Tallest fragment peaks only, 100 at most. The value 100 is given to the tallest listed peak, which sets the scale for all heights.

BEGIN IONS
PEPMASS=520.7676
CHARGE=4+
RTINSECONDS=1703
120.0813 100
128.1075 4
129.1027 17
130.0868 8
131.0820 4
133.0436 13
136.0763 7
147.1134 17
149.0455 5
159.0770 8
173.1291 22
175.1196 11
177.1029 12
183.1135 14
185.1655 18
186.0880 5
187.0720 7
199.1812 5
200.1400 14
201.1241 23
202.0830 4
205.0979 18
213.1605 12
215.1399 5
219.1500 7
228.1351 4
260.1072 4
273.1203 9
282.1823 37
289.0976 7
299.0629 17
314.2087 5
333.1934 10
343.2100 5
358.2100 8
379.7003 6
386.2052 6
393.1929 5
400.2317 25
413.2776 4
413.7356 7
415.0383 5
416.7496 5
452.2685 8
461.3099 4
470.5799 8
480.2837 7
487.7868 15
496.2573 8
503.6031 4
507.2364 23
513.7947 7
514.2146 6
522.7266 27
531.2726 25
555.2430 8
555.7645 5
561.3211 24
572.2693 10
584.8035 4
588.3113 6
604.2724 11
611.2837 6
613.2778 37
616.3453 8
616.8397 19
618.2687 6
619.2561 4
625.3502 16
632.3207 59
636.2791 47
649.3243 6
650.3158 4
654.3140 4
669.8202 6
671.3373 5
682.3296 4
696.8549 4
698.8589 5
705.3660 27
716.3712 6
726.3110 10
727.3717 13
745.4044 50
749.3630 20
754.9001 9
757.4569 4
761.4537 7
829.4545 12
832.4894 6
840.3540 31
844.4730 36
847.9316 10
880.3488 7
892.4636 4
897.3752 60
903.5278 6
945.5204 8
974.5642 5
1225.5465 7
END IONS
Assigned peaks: [(120.08, "imm(F)"), (705.37, "y13^2+"), (561.32, "y11^2+"), (616.84, "y12-17^2+"), (129.10, "y1-18"), (147.11, "y1"), (625.35, "y12^2+"), (487.79, "y10^2+"), (133.04, "imm(C(cam))"), (572.27, "b6"), (847.93, "y16^2+"), (754.90, "y14^2+"), (273.12, "b3"), (616.35, "y12-18^2+"), (470.58, "y13^3+"), (555.24, "b6-17"), (159.08, "b2"), (130.09, "y1-17"), (452.27, "y9^2+"), (358.21, "a4"), (761.45, "y7"), (903.53, "y9"), (386.21, "b4"), (832.49, "y8"), (974.56, "y10"), (671.34, "b7"), (416.75, "y8^2+"), (461.31, "y4"), (131.08, "a2"), (654.31, "b7-17"), (696.85, "y13-17^2+"), (503.60, "y14^3+")]
Interpretation: ASNIGEVC[+57.0215]QFAAAGKDVSKK (0.99)
Calculated monoisotopic mass: 2079.0419 Da | Precursor mass error: -0.3 ppm | Intensity explained: 31% | Bonds covered: 13 of 19 | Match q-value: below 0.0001 | Stretches of unproven order: A1-S2, G5-E6, G14-D16, V17-K19

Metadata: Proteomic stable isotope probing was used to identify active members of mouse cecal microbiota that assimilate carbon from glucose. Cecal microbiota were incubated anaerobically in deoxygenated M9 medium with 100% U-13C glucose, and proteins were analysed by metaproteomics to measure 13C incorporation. Sample conditions: organism: mouse cecal microbiota; treatment: 100% U-13C glucose labelling; medium: deoxygenated M9 medium with 0.3 g/L sodium thioglycolate; setting: anaerobic incubation. Enzyme used for proteolysis: trypsin. Instrument: Orbitrap Fusion Lumos, HCD.